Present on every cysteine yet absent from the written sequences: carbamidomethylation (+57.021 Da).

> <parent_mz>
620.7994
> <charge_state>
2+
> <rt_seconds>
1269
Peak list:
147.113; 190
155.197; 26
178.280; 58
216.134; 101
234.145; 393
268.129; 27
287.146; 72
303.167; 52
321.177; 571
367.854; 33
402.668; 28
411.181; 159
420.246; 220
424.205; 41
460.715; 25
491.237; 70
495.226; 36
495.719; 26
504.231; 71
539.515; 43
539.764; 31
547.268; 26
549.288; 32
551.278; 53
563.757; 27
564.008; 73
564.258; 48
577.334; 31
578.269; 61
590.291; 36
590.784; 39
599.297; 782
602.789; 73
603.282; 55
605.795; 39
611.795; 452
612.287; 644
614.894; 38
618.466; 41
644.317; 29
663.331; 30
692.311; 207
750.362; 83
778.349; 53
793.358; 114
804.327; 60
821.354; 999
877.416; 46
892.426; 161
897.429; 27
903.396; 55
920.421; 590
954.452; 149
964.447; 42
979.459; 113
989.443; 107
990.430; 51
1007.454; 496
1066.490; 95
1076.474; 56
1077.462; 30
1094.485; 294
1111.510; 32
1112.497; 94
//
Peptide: [Carbamyl]-SRGFSNEVSSK [moderate, 80%] or something else [very low, 20%]
Interpreted peaks: y1 = 147.113, y2-H2O = 216.134, y2 = 234.145, b2 = 287.146, y3-H2O = 303.167, y3 = 321.177, b7-NH3 2+ = 402.668, b7 2+ = 411.181, y4 = 420.246, b8 2+ = 460.715, b4 = 491.237, b9-H2O 2+ = 495.226, b9-NH3 2+ = 495.719, b9 2+ = 504.231, y10-NH3 2+ = 547.268, y5 = 549.288, b5 = 578.269, parent-H2O 2+ = 611.795, parent-NH3 2+ = 612.287, y6 = 663.331, b6 = 692.311, y7 = 750.362, a7 = 793.358, b7-NH3 = 804.327, b7 = 821.354, a8 = 892.426, y8 = 897.429, b8-NH3 = 903.396, b8 = 920.421, y9 = 954.452, a9 = 979.459, b9-H2O = 989.443, b9-NH3 = 990.430, b9 = 1007.454, a10 = 1066.490, b10-H2O = 1076.474, b10-NH3 = 1077.462, b10 = 1094.485

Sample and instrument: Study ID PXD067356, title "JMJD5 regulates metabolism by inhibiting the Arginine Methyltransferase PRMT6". Organisms in this study: Homo sapiens and Mus musculus. Sample details: genotype: JMJD5 catalytically dead mutant. Proteins were digested with trypsin. Instrument: Orbitrap Fusion Lumos, HCD.